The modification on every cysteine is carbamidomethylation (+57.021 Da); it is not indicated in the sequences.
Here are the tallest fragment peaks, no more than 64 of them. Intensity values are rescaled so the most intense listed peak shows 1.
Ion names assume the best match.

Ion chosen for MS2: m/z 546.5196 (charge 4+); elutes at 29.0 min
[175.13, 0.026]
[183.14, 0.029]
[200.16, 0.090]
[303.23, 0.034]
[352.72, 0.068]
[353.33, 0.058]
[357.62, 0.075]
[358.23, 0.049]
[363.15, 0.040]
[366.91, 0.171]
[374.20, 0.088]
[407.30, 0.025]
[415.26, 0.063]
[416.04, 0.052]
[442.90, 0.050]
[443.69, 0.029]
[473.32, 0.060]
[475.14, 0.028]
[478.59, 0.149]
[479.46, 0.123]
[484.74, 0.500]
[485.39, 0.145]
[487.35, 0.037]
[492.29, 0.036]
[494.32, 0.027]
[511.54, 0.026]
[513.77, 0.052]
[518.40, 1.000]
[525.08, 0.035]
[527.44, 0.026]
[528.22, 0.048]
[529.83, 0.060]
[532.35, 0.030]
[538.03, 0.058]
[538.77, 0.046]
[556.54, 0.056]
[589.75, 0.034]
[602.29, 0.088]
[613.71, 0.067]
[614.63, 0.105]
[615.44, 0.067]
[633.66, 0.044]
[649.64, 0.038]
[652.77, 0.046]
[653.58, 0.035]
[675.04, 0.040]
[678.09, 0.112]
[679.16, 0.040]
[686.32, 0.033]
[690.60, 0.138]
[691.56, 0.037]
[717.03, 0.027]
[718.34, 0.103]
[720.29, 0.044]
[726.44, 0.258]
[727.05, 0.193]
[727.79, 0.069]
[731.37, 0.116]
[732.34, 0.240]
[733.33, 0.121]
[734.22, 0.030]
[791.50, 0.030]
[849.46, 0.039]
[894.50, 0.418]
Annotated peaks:
m/z 175.13: y1 +R
m/z 602.29: y6
m/z 678.09: y15(2+)
m/z 726.44: y16(2+) +P
m/z 484.74: y16(3+)
m/z 690.60: y22(3+)
m/z 732.34: b8
m/z 366.91: b8(2+)
m/z 614.63: b14(2+)
m/z 200.16: a3
m/z 478.59: y10(2+) or y16-H2O(3+)
m/z 733.33: b8 M+1
Matches:
#1 GGP(ox)GSRGFPGADGVAGPKGPSGER (prob. 0.75)
Observed mass: 2182.049 Da

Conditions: Sample origin: Mus musculus. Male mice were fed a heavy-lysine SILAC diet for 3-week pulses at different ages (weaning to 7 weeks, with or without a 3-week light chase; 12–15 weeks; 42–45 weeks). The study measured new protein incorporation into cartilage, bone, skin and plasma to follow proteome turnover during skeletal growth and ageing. Recorded for this sample: treatment: pulsed SILAC heavy lysine diet. The proteins were cleaved with trypsin. Which fragmentation method? CID. The fragment scans are low resolution (about ±0.5 m/z).